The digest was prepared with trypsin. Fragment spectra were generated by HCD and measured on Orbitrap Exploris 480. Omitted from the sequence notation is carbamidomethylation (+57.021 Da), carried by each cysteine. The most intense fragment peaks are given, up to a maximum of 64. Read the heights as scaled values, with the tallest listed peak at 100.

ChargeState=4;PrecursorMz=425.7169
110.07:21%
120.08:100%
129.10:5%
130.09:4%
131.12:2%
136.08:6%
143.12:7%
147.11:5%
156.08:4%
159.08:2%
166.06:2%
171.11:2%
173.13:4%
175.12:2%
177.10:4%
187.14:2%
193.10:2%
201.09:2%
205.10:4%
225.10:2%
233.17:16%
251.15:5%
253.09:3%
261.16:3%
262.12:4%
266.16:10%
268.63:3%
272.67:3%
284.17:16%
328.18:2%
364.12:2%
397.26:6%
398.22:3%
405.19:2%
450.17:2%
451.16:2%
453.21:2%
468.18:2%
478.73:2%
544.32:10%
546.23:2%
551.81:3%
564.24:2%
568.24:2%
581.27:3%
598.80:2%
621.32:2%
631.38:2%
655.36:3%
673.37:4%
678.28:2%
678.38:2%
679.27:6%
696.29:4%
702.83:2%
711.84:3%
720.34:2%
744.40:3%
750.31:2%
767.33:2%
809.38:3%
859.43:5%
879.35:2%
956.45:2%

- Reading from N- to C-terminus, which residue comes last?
  It is lysine (K).

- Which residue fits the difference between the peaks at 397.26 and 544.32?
  Observed 147.06, residue mass 147.07, matched to phenylalanine (F).

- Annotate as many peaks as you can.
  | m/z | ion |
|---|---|
| 147.11 | y1 +K |
| 284.17 | y2 +H |
| 397.26 | y3 +I |
| 544.32 | y4 +F |
| 272.67 | y4++ |
| 673.37 | y5 +E |
| 744.40 | y6 +A |
| 859.43 | y7 +D |
| 598.80 | y10++ +HSI |
| 261.16 | b2 +FL |
| 956.45 | b8 |
| 478.73 | b8++ |
| 129.10 | y1-H2O |
| 130.09 | y1-NH3 |
| 266.16 | y2-H2O |
| 655.36 | y5-H2O |
| 328.18 | y5-H2O++ |
| 711.84 | y12-NH3++ |
| 233.17 | a2 |
| 201.09 | int. AE |
| 225.10 | int. HS |
| 251.15 | int. IH |
| 253.09 | int. DH |
| 398.22 | int. FIH |
| 453.21 | int. DHSI |
| 468.18 | int. QDHS |
| 110.07 | imm. H |
| 120.08 | imm. F |

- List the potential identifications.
  FLQDHSIDAEFIHK [almost certain, 99%]

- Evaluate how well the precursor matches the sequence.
  Since the calculated m/z is 425.7164, the error works out to +1.1 ppm.